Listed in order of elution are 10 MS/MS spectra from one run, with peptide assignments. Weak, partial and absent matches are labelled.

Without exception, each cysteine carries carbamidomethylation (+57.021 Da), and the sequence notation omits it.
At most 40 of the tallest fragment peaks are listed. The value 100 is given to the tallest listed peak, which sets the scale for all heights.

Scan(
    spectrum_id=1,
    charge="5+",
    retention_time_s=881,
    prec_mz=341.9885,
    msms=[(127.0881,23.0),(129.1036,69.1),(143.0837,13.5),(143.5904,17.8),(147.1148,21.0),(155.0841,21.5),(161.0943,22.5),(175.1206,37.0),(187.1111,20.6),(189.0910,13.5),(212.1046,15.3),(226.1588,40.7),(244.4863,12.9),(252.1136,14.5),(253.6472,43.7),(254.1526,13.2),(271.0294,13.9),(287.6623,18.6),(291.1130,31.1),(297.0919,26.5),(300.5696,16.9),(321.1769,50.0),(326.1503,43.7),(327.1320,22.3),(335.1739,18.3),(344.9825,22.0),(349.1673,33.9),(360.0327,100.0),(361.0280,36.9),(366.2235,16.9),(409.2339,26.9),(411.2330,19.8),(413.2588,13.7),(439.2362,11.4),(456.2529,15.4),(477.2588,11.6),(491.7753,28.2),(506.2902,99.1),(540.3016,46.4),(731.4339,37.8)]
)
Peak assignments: y1 at 175.1206, y3 at 409.2339, y4 at 506.2902, y4++ at 253.6472, y6 at 731.4339, y6++ at 366.2235, y6+++ at 244.4863, y9++ at 491.7753, y10++ at 540.3016, b5 at 326.1503, b6 at 439.2362, internal GGP at 212.1046, internal GGH at 252.1136, internal PGGH at 349.1673, internal PGLST at 456.2529
Peptide: GGGPGLSTPGGHPKPPHR - fairly high
Bonds covered: 8 of 17
Order taken from the database: G1-G5, S7-T8, G10-H12, P13-K14, P16-H17

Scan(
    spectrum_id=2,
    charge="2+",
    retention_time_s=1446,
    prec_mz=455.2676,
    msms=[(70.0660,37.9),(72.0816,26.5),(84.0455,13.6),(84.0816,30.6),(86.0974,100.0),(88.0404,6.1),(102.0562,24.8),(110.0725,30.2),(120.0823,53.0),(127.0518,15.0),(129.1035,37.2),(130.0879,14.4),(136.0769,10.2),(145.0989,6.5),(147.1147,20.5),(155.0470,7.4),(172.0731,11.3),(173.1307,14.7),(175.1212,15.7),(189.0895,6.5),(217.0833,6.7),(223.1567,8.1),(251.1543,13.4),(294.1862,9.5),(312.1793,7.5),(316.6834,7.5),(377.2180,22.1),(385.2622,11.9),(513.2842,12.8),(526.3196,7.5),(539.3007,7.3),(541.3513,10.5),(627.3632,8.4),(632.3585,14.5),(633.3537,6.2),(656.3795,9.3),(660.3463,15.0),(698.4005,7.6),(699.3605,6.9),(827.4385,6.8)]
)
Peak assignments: y1 at 175.1212, y3 at 385.2622, y5 at 541.3513, y6 at 656.3795, y7++ at 377.2180, a2 at 129.1035, imm(P) at 70.0660, imm(V) at 72.0816, imm(L/I) at 86.0974, imm(D) at 88.0404
Peptide: VGPDGVPLR - fairly high
Bonds covered: 5 of 8
Order taken from the database: V1-G2, G5-V6, P7-L8

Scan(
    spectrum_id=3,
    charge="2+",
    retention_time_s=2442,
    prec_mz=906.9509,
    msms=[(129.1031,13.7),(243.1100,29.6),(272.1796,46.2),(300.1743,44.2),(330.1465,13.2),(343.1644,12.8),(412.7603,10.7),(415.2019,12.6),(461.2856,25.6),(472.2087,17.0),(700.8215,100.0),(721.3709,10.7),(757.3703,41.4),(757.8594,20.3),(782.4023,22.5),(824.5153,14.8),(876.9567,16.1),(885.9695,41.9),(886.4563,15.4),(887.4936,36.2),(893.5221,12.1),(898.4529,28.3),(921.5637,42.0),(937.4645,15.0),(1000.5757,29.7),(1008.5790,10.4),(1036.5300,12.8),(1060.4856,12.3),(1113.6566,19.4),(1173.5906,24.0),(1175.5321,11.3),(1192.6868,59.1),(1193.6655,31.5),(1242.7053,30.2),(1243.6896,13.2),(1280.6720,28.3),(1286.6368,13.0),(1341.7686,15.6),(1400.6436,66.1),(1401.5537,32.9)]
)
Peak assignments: y7 at 782.4023, y9 at 1060.4856, y10 at 1175.5321, y12 at 1400.6436, y12++ at 700.8215, y13++ at 757.3703, b2 at 300.1743, b7-H2O at 898.4529, a2 at 272.1796
Peptide: WILPQDYDHAQAEAR - fairly high
Bonds covered: 5 of 14
Order taken from the database: W1-I2, P4-Q5, Y7-D8, H9-R15

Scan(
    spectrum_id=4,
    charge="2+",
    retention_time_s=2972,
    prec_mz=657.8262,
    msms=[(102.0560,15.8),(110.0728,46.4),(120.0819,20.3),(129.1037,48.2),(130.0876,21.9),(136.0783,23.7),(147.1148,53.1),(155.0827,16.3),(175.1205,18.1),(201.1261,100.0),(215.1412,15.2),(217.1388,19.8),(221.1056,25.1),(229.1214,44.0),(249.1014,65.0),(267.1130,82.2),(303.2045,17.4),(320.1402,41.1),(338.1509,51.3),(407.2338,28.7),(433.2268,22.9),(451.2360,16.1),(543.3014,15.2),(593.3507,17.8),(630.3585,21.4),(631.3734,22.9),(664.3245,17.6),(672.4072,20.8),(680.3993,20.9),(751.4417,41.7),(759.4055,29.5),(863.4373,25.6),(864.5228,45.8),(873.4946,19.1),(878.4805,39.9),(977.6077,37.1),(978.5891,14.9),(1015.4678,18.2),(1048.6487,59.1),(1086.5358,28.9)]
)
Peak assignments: y1 at 147.1148, y9 at 1015.4678, b2 at 229.1214, y1-H2O at 129.1037, y1-NH3 at 130.0876, a2 at 201.1261, imm(E) at 102.0560, imm(Y) at 136.0783
Peptide: DIASGMEYLSTK - low

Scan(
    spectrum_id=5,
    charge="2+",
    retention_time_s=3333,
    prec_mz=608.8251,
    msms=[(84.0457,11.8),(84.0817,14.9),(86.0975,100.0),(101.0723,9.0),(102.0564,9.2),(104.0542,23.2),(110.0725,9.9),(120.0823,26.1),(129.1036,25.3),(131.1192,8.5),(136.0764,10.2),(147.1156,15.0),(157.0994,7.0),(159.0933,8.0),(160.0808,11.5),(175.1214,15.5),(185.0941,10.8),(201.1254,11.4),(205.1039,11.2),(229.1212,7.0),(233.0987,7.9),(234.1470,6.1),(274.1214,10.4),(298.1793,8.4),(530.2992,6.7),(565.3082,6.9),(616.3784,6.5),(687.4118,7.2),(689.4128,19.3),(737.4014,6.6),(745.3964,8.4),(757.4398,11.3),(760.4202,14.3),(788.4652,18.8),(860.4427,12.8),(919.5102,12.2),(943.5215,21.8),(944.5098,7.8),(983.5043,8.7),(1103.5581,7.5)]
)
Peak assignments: y1 at 175.1214, y4 at 530.2992, y6 at 757.4398, y7 at 943.5215, y8 at 1103.5581, b2 at 274.1214, imm(Q-NH3) at 84.0457, imm(L/I) at 86.0975, imm(Q) at 101.0723, imm(W) at 159.0933
Peptide: ICWNLQNIR - high
Bonds covered: 5 of 8
Order taken from the database: N4-L5, Q6-I8

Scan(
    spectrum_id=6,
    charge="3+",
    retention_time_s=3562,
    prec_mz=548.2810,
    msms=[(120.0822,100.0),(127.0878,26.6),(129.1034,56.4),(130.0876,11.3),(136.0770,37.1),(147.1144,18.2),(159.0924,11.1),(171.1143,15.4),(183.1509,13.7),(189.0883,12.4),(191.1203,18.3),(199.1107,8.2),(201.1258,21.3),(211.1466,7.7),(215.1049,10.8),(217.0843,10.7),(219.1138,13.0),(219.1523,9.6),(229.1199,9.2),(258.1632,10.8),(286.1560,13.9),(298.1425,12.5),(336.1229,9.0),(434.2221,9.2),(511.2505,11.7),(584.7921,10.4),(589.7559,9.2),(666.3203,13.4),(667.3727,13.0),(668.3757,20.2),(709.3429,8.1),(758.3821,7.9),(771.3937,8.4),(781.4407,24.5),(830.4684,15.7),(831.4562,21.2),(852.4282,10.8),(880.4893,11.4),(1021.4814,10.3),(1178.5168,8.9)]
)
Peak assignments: y3 at 434.2221, y6 at 771.3937, y8 at 1021.4814, y8++ at 511.2505, y9++ at 584.7921, y10++ at 666.3203, b2 at 199.1107, b6 at 709.3429, a2 at 171.1143, imm(F) at 120.0822, imm(Y) at 136.0770
Peptide: TPLYFSYSHLVCR - fairly high
Bonds covered: 7 of 12
Order taken from the database: T1-P2, S8-L10, V11-R13

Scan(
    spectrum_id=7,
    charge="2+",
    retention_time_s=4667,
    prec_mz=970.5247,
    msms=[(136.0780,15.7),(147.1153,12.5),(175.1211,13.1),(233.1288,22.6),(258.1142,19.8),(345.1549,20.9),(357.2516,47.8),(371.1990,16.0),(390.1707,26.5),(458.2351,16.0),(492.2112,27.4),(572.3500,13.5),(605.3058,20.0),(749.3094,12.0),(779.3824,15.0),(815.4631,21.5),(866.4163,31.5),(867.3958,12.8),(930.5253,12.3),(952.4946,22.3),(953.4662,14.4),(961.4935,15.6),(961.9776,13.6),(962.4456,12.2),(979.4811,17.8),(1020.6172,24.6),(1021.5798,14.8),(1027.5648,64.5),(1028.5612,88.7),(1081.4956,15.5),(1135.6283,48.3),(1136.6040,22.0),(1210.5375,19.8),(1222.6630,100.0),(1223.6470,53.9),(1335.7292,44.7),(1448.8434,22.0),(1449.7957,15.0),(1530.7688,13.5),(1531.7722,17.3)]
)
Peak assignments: y1 at 147.1153, y3 at 357.2516, y9 at 1021.5798, y10 at 1135.6283, y11 at 1222.6630, y12 at 1335.7292, y13 at 1448.8434, b4 at 492.2112, b5 at 605.3058, b3-H2O at 345.1549, precursor-H2O++ at 961.4935, precursor-NH3++ at 961.9776, internal QEL at 371.1990
Peptide: FSQELLSNGELN(deam)HLPLK - medium

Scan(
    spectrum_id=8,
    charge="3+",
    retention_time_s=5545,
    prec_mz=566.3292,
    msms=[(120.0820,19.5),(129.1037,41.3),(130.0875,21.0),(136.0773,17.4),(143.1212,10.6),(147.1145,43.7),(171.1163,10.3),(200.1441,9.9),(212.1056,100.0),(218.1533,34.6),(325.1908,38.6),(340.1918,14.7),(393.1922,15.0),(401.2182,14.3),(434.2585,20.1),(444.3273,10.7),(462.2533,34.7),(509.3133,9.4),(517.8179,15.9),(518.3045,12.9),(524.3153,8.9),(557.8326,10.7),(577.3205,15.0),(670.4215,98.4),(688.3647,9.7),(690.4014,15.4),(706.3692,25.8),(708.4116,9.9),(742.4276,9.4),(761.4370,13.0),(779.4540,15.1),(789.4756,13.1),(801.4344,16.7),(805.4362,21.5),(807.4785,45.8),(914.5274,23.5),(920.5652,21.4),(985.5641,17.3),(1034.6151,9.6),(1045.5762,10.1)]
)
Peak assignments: y1 at 147.1145, y6 at 706.3692, y7 at 805.4362, b5 at 509.3133, b7 at 708.4116, b8 at 779.4540, y1-H2O at 129.1037, y1-NH3 at 130.0875, y6-H2O at 688.3647, b7-H2O at 690.4014, b8-H2O at 761.4370
Peptide: VPLAQAQALVTSELEK - fairly high
Bonds covered: 6 of 15
Order taken from the database: V1-Q5, A6-Q7, T11-E15

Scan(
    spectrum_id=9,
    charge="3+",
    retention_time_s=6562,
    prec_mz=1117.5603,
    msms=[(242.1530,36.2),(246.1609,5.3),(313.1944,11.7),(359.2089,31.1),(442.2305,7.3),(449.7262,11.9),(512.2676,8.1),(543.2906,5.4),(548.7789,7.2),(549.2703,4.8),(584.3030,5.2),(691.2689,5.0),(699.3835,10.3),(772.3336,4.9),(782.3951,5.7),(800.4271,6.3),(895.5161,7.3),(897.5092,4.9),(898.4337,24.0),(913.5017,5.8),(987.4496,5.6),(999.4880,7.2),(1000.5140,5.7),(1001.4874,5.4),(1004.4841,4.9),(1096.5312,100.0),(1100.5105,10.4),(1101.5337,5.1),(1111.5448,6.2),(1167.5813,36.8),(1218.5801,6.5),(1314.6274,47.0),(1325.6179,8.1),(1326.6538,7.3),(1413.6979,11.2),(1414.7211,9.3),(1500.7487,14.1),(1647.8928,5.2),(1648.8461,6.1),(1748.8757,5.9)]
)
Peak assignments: y2 at 246.1609, y4 at 512.2676, y8 at 898.4337, y8++ at 449.7262, y9 at 999.4880, y10 at 1096.5312, y10++ at 548.7789, y11 at 1167.5813, y12 at 1314.6274, y13 at 1413.6979, y14 at 1500.7487, y16 at 1748.8757, y22++ at 1218.5801, y24++ at 1325.6179, b2 at 242.1530, b3 at 313.1944, b4 at 442.2305, b5 at 543.2906, b7 at 699.3835, b8 at 800.4271, b9 at 913.5017, b10 at 1000.5140, b8-H2O at 782.3951, b9-H2O at 895.5161, b11-NH3 at 1111.5448
Peptide: LQAETGVTISQVDEETFSVFAPTPSAMHEAR selected as M+2 - fairly high
Bonds covered: 18 of 30
Order taken from the database: L1-Q2, G6-V7, Q11-E15, T16-F17, P24-M27, H28-E29, A30-R31

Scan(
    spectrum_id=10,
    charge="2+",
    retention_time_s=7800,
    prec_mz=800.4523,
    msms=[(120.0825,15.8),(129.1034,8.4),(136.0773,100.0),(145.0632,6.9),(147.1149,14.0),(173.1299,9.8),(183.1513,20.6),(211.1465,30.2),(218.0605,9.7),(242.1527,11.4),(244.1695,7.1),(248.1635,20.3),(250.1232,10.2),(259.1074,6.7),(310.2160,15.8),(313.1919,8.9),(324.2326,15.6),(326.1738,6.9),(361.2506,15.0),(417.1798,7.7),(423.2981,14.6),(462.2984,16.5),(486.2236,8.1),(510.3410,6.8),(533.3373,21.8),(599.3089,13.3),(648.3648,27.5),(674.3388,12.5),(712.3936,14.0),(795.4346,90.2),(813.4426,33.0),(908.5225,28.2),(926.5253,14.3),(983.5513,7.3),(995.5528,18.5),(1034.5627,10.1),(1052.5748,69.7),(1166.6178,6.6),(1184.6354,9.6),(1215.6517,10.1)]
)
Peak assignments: y1 at 147.1149, y2 at 244.1695, b3 at 242.1527, b4 at 313.1919, y1-H2O at 129.1034, imm(F) at 120.0825
Peptide: GALALQEIFDGIQPK - very low

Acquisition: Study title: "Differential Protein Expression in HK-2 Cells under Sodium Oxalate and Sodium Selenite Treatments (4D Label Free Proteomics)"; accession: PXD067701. The sample originates from Homo sapiens. Recorded for this sample: strain: HK-2; material: cells. The protein sample was treated with trypsin for digestion. The peptide ions were fragmented by HCD; the mass spectrometer was Q Exactive.